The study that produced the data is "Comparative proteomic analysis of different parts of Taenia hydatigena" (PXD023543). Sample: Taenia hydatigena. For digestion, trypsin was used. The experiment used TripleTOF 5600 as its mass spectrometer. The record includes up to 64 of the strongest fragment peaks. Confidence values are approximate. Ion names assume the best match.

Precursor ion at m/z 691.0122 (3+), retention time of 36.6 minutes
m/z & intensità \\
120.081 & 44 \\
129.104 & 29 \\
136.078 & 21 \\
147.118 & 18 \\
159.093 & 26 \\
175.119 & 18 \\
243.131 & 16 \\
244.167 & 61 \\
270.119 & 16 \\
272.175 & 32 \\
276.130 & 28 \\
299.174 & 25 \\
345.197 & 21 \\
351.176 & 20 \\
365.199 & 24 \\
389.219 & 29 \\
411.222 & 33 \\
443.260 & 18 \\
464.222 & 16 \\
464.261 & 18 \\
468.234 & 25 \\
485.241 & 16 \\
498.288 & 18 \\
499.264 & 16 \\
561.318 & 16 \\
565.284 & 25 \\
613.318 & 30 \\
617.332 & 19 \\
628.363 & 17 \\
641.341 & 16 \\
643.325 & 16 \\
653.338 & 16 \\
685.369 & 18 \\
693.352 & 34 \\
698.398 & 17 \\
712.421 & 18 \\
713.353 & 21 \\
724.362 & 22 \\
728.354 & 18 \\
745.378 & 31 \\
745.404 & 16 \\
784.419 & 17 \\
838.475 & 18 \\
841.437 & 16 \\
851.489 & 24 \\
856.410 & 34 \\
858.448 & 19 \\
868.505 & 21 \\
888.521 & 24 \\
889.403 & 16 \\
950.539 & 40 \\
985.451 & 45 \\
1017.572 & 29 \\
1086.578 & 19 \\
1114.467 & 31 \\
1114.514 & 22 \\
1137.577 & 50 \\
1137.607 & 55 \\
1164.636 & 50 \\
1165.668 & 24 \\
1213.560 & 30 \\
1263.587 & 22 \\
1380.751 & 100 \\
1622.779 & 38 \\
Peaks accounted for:
y5+: 565.284
y6+: 693.352
y7+: 856.410
y8+: 985.451
y10+: 1213.560
b2+: 276.130
b3+: 389.219
b6+: 745.378
b9+: 1086.578
y1-H2O+: 129.104
b4-H2O+: 499.264
b6-NH3+: 728.354
b7-NH3+: 841.437
immonium F: 120.081
immonium Y: 136.078
Assignment: FQIQDIIVEEYQTSETK - very strong, 99%
Elemental formula: C92H143N21O33
Mass error: -0.5 ppm
Matched intensity: 25%
Bond coverage: 8 of 16
Precursor neutral mass: 2070.015 Da
Residues the ladder does not order: F1-Q2, Q4-I6, V8-E9, T13-K17